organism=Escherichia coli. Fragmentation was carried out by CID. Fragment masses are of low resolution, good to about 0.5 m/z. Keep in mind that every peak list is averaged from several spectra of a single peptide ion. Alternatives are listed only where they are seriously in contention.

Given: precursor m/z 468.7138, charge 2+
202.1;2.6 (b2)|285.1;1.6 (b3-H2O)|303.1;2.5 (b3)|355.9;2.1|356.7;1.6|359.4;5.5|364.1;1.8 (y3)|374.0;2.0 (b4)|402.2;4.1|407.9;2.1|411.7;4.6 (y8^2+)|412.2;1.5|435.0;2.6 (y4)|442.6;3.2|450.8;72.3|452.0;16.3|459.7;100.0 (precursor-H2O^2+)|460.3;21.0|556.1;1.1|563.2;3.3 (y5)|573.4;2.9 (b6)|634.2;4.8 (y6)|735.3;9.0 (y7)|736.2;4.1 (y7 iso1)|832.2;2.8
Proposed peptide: NSTAQAGC(+57.02)K
Assignment confidence: confident
Also possible: none in contention
Modified residues: carbamidomethylation on C8
Calculated mass: 935.4131 Da
Bond coverage: 6 of 8
From protein: Selenide, water dikinase (selD, P16456)
Stretches of unproven order: G7-K9